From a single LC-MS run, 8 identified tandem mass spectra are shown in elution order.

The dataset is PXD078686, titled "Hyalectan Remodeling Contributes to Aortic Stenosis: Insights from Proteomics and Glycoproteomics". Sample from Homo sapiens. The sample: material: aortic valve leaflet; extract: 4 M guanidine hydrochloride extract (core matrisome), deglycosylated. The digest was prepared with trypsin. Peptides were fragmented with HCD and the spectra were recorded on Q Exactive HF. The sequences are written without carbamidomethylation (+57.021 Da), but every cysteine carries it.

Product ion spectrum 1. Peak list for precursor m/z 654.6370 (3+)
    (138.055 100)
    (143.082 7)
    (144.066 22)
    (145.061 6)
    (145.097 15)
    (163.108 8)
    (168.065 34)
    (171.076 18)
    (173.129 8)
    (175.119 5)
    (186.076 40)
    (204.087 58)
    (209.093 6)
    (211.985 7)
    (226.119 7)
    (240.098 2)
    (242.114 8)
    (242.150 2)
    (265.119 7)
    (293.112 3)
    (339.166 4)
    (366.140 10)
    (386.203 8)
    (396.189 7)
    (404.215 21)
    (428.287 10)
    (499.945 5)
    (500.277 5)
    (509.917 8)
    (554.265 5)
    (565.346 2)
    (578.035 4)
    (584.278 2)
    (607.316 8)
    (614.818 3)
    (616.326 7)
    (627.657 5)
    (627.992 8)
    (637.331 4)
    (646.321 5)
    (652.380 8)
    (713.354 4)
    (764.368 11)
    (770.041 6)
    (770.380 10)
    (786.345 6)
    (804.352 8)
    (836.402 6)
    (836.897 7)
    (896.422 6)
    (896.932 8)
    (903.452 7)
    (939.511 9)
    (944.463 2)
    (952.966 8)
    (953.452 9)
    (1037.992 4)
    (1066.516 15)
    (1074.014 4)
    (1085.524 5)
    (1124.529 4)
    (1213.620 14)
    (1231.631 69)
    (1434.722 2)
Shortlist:
  EYSTVSHPIAK plus O-linked sugar of composition HexNAc2Hex2 (+730.264 Da), site not determined [0.90]
Fragment assignments: ox HexNAc fragment 138.055 | ox HexNAc fragment 144.066 | ox HexNAc-2H2O 168.065 | ox HexNAc-H2O 186.076 | ox HexNAc 204.087 | a2 265.119 | b2 293.112 | ox HexHexNAc 366.140 | y4 428.287 | y5 565.346 | y6 652.380 | b7-H2O 786.345 | b7 804.352 | b10 1085.524 | Y0 1231.631 | Y1 1434.722

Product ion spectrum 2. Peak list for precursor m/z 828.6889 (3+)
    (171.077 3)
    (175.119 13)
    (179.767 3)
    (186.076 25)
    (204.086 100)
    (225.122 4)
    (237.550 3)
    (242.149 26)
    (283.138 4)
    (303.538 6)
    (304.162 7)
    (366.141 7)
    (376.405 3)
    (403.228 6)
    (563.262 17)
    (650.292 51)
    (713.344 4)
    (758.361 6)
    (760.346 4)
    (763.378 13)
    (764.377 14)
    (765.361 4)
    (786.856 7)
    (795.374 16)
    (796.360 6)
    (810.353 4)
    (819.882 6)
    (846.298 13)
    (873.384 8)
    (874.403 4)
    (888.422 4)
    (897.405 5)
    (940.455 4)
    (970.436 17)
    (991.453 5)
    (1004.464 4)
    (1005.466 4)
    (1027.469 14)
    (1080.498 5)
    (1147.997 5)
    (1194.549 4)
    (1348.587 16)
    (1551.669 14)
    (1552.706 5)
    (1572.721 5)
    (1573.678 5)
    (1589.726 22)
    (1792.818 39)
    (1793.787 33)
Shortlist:
  LQNNENN(+892.32)ISCVER isolated at M+2 [0.90]
Fragment assignments: y1 175.119 | ox HexNAc-H2O 186.076 | ox HexNAc 204.086 | b2-NH3 225.122 | b2 242.149 | y2 304.162 | ox HexHexNAc 366.141 | y3 403.228 | y4 563.262 | y5 650.292 | y6 763.378 | y6 isotope 764.377 | Y0 2+ 795.374 | b8 940.455 | y8 991.453 | b9 1027.469 | y11 1348.587 | Y0 1589.726 | Y1 1792.818

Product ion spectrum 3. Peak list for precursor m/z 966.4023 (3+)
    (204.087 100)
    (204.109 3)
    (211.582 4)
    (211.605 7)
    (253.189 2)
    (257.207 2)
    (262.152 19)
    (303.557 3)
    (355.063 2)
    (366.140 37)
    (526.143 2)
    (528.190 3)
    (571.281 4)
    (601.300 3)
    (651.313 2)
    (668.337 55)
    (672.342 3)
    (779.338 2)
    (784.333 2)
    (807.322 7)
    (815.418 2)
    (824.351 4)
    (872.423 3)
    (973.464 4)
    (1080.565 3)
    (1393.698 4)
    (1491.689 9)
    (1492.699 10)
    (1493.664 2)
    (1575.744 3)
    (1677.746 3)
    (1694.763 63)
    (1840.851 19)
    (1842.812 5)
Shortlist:
  FEN(+1403.51)QTGFPPPDSR isolated at M+2 [0.90]
Fragment assignments: ox HexNAc 204.087 | y2 262.152 | ox HexHexNAc 366.140 | ox Hex2HexNAc 528.190 | y5 571.281 | y6-NH3 651.313 | y6 668.337 | b7-NH3 807.322 | y7 815.418 | b7 824.351 | y8 872.423 | y9 973.464 | Y0 1491.689 | Y0 isotope 1492.699 | Y1 1694.763 | Y1+Fuc 1840.851

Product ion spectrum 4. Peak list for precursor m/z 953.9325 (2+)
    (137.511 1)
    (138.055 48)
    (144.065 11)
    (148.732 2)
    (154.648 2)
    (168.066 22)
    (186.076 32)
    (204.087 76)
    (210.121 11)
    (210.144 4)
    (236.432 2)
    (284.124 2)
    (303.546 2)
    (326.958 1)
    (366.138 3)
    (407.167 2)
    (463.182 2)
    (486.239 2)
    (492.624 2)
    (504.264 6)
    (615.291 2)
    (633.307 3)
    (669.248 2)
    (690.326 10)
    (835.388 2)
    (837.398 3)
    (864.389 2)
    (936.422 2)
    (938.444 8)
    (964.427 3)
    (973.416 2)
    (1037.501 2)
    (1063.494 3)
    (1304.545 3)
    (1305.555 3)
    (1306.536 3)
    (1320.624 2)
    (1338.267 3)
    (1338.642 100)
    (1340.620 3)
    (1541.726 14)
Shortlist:
  ATEVTFGEEVEK + O-linked sugar of composition HexNAc2Hex1 (+568.212 Da) (site open) [0.90]
Fragment assignments: ox HexNAc fragment 138.055 | ox HexNAc fragment 144.065 | ox HexNAc-2H2O 168.066 | ox HexNAc-H2O 186.076 | ox HexNAc 204.087 | b3-H2O 284.124 | ox HexHexNAc 366.138 | int FGEE 463.182 | y4 504.264 | y5-H2O 615.291 | y5 633.307 | y6 690.326 | b8 835.388 | y7 837.398 | y8 938.444 | b9 964.427 | y9 1037.501 | b10 1063.494 | Y0 1338.642 | Y1 1541.726

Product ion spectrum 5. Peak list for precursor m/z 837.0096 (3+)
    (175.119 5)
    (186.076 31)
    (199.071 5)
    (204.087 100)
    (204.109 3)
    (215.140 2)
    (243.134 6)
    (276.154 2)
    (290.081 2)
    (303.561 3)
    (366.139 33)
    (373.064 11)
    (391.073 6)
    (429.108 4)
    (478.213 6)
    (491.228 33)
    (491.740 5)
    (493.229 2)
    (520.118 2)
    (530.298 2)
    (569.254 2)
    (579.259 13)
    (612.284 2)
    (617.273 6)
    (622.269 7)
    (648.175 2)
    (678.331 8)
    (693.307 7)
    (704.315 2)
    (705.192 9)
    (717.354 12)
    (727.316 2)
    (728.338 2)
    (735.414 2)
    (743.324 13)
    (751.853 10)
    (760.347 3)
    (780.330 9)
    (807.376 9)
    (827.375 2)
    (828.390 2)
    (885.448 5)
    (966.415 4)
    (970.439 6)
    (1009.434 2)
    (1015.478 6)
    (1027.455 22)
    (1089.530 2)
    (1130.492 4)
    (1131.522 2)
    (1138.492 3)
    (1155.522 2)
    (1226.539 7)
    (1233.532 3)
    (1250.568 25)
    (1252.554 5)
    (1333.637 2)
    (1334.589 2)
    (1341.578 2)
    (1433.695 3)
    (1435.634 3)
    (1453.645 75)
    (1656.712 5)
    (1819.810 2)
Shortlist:
  LGN(+1257.45)WSAMPSCK isolated at M+1 [0.90]
Fragment assignments: ox HexNAc-H2O 186.076 | ox HexNAc 204.087 | ox HexHexNAc 366.139 | y4 491.228 | b6-NH3 612.284 | y5 622.269 | y6 693.307 | b7-NH3 743.324 | b7 760.347 | y7 780.330 | y8 966.415 | Y0 1250.568 | Y1 1453.645 | Y2 1656.712

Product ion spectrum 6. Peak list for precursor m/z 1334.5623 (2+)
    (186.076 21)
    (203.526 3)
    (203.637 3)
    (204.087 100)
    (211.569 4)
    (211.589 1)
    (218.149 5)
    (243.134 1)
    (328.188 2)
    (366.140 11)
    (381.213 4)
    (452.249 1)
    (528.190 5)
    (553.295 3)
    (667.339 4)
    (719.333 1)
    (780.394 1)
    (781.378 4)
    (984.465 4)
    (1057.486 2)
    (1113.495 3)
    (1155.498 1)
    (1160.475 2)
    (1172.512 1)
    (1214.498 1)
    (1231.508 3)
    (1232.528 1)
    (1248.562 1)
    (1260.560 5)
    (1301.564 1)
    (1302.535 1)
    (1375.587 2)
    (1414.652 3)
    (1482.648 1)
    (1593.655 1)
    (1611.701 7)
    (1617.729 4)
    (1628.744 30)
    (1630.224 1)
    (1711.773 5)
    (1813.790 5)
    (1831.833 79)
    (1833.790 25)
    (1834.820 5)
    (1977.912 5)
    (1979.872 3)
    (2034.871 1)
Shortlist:
  VDLEDFENNTAYAK, glycosylated (about 1038 Da of glycan, composition uncertain), taking the precursor as the M+1 isotope peak [0.90]
Fragment assignments: ox HexNAc-H2O 186.076 | ox HexNAc 204.087 | y2 218.149 | int LE 243.134 | b3 328.188 | ox HexHexNAc 366.140 | y3 381.213 | y4 452.249 | ox Hex2HexNAc 528.190 | y5 553.295 | y6 667.339 | b6 719.333 | y7 781.378 | y9 1057.486 | y10-NH3 1155.498 | b10-NH3 1160.475 | y10 1172.512 | b11-NH3 1231.508 | b11 1248.562 | y11 1301.564 | y12 1414.652 | b13 1482.648 | Y0 1628.744 | Y1 1831.833 | Y1+Fuc 1977.912 | Y2 2034.871

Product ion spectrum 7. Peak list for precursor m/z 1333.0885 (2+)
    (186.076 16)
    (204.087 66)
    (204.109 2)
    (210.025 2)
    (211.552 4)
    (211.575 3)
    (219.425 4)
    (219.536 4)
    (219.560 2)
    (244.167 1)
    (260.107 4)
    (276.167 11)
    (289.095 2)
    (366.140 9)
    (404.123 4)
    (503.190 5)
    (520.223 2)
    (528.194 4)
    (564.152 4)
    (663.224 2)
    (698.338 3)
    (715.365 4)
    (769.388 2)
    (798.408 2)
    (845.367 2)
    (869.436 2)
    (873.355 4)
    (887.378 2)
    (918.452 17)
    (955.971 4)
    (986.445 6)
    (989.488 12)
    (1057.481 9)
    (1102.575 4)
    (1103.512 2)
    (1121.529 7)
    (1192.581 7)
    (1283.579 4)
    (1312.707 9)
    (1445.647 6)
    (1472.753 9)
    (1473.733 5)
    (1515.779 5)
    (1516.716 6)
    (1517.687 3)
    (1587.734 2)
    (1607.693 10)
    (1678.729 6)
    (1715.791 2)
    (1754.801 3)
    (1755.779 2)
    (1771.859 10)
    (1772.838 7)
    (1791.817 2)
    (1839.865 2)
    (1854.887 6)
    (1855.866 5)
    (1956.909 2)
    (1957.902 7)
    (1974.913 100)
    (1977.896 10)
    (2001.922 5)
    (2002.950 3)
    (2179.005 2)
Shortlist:
  VCQDCPLLAPLN(+892.32)DTR isolated at M+1 [0.90]
Fragment assignments: ox HexNAc-H2O 186.076 | ox HexNAc 204.087 | b2 260.107 | y2 276.167 | int CQ 289.095 | ox HexHexNAc 366.140 | int CQD 404.123 | b4 503.190 | ox Hex2HexNAc 528.194 | int CQDC 564.152 | b5 663.224 | y6-NH3 698.338 | y6 715.365 | y7-NH3 769.388 | a7 845.367 | b7 873.355 | b8 986.445 | b9 1057.481 | Y0 1771.859 | Y1 1974.913

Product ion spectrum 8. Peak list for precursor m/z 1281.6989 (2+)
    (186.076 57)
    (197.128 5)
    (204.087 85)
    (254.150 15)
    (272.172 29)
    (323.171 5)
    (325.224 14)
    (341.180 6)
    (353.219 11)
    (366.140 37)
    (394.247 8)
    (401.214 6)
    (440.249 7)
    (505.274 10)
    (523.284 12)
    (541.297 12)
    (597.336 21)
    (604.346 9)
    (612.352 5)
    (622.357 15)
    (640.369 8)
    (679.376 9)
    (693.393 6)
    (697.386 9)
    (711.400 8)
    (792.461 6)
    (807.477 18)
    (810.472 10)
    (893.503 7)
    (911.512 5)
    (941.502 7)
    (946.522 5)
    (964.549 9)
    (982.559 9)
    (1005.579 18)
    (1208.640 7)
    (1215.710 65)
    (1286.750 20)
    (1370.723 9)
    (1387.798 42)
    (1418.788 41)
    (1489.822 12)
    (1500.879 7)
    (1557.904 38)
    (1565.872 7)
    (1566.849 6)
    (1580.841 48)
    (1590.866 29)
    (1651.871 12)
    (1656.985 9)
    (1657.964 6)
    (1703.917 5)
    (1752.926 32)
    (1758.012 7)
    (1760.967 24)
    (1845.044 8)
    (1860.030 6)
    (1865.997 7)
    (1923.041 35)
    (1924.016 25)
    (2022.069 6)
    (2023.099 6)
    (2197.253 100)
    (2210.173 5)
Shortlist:
  VGPVSTVGITAPLPTPLPVEPR plus O-linked sugar of composition HexNAc1Hex1 (+365.132 Da), site not determined [0.90]
Fragment assignments: ox HexNAc-H2O 186.076 | int PV 197.128 | ox HexNAc 204.087 | b3 254.150 | y2 272.172 | a4 325.224 | int GPVS 341.180 | b4 353.219 | ox HexHexNAc 366.140 | y3 401.214 | b5 440.249 | b6-H2O 523.284 | b6 541.297 | y5 597.336 | b7-H2O 622.357 | b7 640.369 | b8-H2O 679.376 | y6-NH3 693.393 | b8 697.386 | b9-H2O 792.461 | y7 807.477 | b9 810.472 | b10-H2O 893.503 | b10 911.512 | b11-H2O 964.549 | b11 982.559 | y9 1005.579 | y11 1215.710 | y12 1286.750 | y13 1387.798 | y14 1500.879 | y15 1557.904 | y16 1656.985 | y17 1758.012 | y18 1845.044 | Y0 2197.253